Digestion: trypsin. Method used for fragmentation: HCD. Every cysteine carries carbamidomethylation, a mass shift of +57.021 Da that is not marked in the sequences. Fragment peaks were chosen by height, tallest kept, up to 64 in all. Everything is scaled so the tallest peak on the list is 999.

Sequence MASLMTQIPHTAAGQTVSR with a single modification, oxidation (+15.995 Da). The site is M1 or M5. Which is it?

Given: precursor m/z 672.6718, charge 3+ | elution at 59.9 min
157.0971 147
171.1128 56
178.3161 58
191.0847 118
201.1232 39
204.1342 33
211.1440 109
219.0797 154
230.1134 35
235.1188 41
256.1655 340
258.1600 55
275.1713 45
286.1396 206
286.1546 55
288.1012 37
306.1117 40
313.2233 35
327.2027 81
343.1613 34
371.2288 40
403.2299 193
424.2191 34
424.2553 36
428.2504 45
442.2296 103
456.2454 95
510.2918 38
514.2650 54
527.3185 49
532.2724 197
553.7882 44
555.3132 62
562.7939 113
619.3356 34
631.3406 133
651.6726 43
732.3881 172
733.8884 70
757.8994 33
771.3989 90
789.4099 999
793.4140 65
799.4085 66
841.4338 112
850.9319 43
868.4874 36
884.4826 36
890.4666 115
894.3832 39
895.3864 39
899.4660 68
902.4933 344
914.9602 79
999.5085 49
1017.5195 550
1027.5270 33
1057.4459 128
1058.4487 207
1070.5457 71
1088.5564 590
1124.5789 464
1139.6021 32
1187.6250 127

Site: M1. Peptide: M[Oxidation]ASLMTQIPHTAAGQTVSR. Agreement with b2 at 219.0797, y15^2 at 799.4085 and y17^2 at 899.4660 is found for M1 but not for M5.

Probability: 99%
Marked peaks: 191.0847 [a2], 219.0797 [b2], 288.1012 [b3-H2O], 306.1117 [b3], 514.2650 [y10^2], 553.7882 [y11-H2O^2], 562.7939 [y11^2], 619.3356 [y12^2], 733.8884 [y14^2], 799.4085 [y15^2], 890.4666 [y9], 899.4660 [y17^2], 1027.5270 [y10], 1124.5789 [y11]
Likely co-fragmented peptide: GVVADLGTVEGAQK (2+, m/z 672.36): 157.0971 [b2], 256.1655 [b3], 275.1713 [y2], 327.2027 [b4], 403.2299 [y4], 442.2296 [b5], 532.2724 [y5], 555.3132 [b6], 631.3406 [y6], 732.3881 [y7], 789.4099 [y8], 902.4933 [y9], 1017.5195 [y10], 1088.5564 [y11], 1187.6250 [y12]